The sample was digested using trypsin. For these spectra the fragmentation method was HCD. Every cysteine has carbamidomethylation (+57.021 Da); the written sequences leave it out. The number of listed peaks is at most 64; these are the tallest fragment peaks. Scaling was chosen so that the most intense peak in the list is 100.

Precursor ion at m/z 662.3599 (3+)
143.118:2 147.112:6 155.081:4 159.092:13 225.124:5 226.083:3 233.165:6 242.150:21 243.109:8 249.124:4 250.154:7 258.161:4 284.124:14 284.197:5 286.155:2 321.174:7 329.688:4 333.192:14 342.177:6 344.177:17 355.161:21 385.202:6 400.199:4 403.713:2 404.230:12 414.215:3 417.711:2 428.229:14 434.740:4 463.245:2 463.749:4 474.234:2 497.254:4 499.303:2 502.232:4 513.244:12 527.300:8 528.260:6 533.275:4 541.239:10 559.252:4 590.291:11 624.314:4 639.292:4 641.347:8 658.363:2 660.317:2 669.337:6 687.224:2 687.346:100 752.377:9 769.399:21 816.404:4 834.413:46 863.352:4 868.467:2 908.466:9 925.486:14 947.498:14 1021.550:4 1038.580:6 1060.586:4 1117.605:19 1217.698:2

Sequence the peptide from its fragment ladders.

A neutral mass of 1984.058 Da follows from the precursor at m/z 662.3599 with charge 3+.

The y ladder begins at 19.018 (water plus a proton) and is read from the C-terminus:
y1 147.112: +128.094 = K
y2 333.192: +186.080 = W
y3 404.230: +71.038 = A
y4 533.275: +129.045 = E
y5 590.291: +57.016 = G
y6 687.346: +97.055 = P
y7 834.413: +147.067 = F
y8 947.498: +113.085 = L/I
y9 1060.586: +113.088 = L/I
y10 1117.605: +57.019 = G
Between the last y ion and the whole peptide (MH+): 867.46 = an unresolved gap

b-ion series, N-terminus onward, starting at 1.007 (a proton):
b2 242.150: +241.143 = a gap that could be L/I + Q
b3 428.229: +186.079 = W
b4 527.300: +99.071 = V
b5 641.347: +114.047 = N
b6 769.399: +128.052 = Q
b7 868.467: +99.068 = V
b8 925.486: +57.019 = G
b9 1038.580: +113.094 = L/I

From these steps alone: <gap 241.143>WVNQVGLLFPGEAWK. Any L could be I.

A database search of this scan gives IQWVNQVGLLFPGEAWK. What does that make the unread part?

241.143 Da is IQ, whose residues add up to 241.143.
Its calculated mass is 1984.057 Da, and the precursor gives 1984.058.

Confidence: confident, 99%
Fragment matches: 147.112 [y1], 155.081 [internal-PG], 159.092 [immonium W], 225.124 [b2-NH3], 242.150 [b2], 243.109 [internal-NQ], 258.161 [internal-WV-CO], 284.124 [internal-PGE], 284.197 [internal-GLL], 286.155 [internal-WV], 333.192 [y2], 342.177 [internal-VNQ], 344.177 [y6 2+], 355.161 [internal-PGEA], 400.199 [internal-WVN], 404.230 [y3], 414.215 [internal-QWV], 417.711 [y7 2+], 428.229 [b3], 499.303 [a4], 527.300 [b4], 528.260 [internal-QWVN], 533.275 [y4], 541.239 [internal-PGEAW], 590.291 [y5], 624.314 [b5-NH3], 641.347 [b5], 669.337 [y6-H2O], 687.346 [y6], 752.377 [b6-NH3], 769.399 [b6], 816.404 [y7-H2O], 834.413 [y7], 868.467 [b7], 908.466 [b8-NH3], 925.486 [b8], 947.498 [y8], 1021.550 [b9-NH3], 1038.580 [b9], 1060.586 [y9], 1117.605 [y10]